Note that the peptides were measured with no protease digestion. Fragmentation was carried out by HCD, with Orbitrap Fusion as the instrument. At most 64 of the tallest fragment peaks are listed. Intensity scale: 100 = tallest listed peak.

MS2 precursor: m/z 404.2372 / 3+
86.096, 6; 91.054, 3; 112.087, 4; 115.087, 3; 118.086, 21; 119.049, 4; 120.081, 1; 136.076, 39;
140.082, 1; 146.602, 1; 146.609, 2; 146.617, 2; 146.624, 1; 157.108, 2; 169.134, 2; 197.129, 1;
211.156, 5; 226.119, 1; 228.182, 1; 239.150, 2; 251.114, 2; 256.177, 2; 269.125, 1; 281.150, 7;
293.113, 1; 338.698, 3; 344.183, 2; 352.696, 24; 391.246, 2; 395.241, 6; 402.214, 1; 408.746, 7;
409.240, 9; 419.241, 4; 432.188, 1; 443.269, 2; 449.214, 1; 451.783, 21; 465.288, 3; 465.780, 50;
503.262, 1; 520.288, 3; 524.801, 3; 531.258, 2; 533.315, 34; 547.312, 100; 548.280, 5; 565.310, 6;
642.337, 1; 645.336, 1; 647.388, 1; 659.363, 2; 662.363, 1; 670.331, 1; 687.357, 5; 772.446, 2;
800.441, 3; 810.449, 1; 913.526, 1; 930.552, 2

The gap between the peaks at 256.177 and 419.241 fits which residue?
gap=163.064; residue=tyrosine (Y); residue mass=163.063

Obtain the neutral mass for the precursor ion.
Mass (neutral) 1209.690 Da, computed as (m/z − 1.00728) × 3.

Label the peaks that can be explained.
547.312 (b8^2), 465.780 (b7^2), 136.076 (imm(Y)), 352.696 (b5^2), 118.086 (y1), 409.240 (b6^2), 281.150 (y2), 86.096 (imm(L/I)), 548.280 (b4), 687.357 (b5-NH3), 112.087 (imm(R-NH3)), 419.241 (b3), 520.288 (a4), 800.441 (b6-NH3), 344.183 (b5-NH3^2), 239.150 (b2-NH3), 930.552 (b7), 256.177 (b2), 531.258 (b4-NH3), 391.246 (a3), 293.113 (int YE), 228.182 (a2), 120.081 (b2-NH3^2), 913.526 (b7-NH3), 402.214 (b3-NH3), 449.214 (int YER)

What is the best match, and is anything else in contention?
RVYERLLYV
Confidence: 99%

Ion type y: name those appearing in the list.
y1 and y2.